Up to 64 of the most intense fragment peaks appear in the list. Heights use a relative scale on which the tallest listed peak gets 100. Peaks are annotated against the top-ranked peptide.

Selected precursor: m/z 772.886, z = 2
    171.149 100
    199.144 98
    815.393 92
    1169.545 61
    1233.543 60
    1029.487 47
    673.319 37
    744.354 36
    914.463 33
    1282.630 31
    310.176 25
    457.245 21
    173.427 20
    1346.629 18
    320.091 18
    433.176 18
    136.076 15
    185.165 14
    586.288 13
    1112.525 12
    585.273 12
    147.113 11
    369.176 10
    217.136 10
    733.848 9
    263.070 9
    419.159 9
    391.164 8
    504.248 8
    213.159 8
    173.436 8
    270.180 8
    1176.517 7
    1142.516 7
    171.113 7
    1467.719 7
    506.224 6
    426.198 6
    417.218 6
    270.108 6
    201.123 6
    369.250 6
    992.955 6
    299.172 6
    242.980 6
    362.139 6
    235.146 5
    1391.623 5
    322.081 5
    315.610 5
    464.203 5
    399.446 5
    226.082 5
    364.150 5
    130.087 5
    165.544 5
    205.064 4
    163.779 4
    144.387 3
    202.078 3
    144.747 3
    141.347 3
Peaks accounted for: y1 +K at 147.113, y2 +Y at 310.176, y3 +F at 457.245, y4 +E at 586.288, y5 +S at 673.319, y6 +A at 744.354, y7 +A at 815.393, y8 +V at 914.463, y9 +D at 1029.487, y10 +M(ox) at 1176.517, y11 +G at 1233.543, y12 +I at 1346.629, b2 +VV at 199.144, b4 +IG at 369.250, y1-NH3 at 130.087, y10-CH4SO at 1112.525, y11-CH4SO at 1169.545, y12-CH4SO at 1282.630, a2 at 171.149, IG internal at 171.113, VI-CO internal at 185.165, GM(ox) internal at 205.064, VI internal at 213.159, M(ox)D internal at 263.070, VIG internal at 270.180, GM(ox)D internal at 320.091, M(ox)DV internal at 362.139, SEF internal at 364.150, VIGM(ox) internal at 417.218, GM(ox)DV internal at 419.159, IGM(ox)D internal at 433.176, Y immonium at 136.076
Shortlist:
#1 VVIGM(ox)DVAASEFYK | very high, 99%
Chemical formula: C70H109N15O22S
Monoisotopic mass: 1543.7592 Da
Explained intensity: 81%
Protein's organism: Salmo salar
Order not shown by the fragments: none

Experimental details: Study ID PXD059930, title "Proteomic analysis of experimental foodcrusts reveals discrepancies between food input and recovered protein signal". Proteolysis: trypsin. Setup: Orbitrap Fusion, HCD.